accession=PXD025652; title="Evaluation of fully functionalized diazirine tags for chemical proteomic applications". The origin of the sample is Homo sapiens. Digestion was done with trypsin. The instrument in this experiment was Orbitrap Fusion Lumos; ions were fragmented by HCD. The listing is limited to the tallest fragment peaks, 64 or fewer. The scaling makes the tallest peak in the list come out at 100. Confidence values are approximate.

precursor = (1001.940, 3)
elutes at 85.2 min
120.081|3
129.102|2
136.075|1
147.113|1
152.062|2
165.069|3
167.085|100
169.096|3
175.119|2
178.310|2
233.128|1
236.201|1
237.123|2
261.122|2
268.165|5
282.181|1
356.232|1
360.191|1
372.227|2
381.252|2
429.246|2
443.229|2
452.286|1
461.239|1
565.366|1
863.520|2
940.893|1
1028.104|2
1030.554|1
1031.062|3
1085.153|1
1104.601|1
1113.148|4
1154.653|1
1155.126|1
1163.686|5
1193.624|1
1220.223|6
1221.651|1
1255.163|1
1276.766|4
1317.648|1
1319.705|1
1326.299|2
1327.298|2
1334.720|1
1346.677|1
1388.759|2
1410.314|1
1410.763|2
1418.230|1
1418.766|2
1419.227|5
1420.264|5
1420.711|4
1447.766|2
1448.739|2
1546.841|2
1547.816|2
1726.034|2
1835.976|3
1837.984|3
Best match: LAPAVLLTGLTEVPVPTRFLFLLLGPAGK
Conf.: 90%
Calculated monoisotopic mass: 3002.7936 Da
Intensity explained: 18%
Cleavages seen: 11 of 28
Protein: Sodium bicarbonate cotransporter 3 (SLC4A7, Q9Y6M7)
Location: 449-477
Species: Homo sapiens
Observed mass: 3002.798 Da
Annotated peaks: 120.081 (immonium F), 129.102 (y1-H2O), 147.113 (y1), 282.181 (b3), 372.227 (y4), 429.246 (y5), 452.286 (b5), 565.366 (b6), 863.520 (y16++), 1028.104 (y19++), 1113.148 (y21++), 1163.686 (y22++), 1220.223 (y23++), 1276.766 (y24++), 1326.299 (y25++), 1726.034 (y16)